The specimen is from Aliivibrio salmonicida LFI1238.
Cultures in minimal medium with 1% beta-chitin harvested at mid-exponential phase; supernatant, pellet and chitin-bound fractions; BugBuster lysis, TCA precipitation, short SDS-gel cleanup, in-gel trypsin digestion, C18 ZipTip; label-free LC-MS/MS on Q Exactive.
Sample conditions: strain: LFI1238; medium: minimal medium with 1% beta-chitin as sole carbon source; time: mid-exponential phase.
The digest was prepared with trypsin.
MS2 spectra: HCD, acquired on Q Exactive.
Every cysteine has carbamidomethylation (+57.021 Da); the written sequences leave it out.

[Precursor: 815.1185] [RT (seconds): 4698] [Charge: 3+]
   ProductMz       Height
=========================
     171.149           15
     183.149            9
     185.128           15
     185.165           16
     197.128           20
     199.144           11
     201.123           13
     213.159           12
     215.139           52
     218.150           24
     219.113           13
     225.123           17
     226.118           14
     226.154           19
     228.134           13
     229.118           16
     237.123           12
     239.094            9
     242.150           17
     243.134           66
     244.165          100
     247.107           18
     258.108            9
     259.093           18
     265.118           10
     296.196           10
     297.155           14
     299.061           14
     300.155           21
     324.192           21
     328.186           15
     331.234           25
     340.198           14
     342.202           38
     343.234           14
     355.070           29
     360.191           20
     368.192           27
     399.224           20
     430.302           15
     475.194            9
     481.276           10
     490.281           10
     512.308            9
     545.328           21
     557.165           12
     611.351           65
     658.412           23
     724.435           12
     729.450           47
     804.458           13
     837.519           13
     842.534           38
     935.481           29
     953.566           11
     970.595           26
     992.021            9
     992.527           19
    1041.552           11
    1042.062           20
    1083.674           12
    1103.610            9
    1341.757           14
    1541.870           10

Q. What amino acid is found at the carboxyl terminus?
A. Lysine, symbol K.

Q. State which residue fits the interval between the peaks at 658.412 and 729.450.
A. It works out to 71.038, which fits alanine (A) (residue mass 71.037).

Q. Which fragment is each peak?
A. 218.15 y(2) +AK; 331.23 y(3) +L; 430.30 y(4) +V; 545.33 y(5) +D; 658.41 y(6) +L; 729.45 y(7) +A; 842.53 y(8) +L; 970.60 y(9) +Q; 1083.67 y(10) +I; 1341.76 y(12) +EE; 1541.87 y(14) +TV; 243.13 b(2) +EI; 342.20 b(3) +V; 201.12 y(2)-NH3; 953.57 y(9)-NH3; 225.12 b(2)-H2O; 324.19 b(3)-H2O; 215.14 a(2); 300.16 internal-ALD; 328.19 internal-LDV; 399.22 internal-ALDV

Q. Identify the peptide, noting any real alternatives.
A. EIVISTGMATVEEIQLALDVLAK [0.99]

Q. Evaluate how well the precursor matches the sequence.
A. The deviation from the calculated m/z of 815.1170 is +1.9 ppm.

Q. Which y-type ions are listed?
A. y2, y3, y4, y5, y6, y7, y8, y9, y10, y12 and y14.

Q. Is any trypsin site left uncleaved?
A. There are none.

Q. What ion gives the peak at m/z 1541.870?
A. At m/z 1541.870 the ion is y(14), which denotes the last 14 residues (TVEEIQLALDVLAK), charge 1+.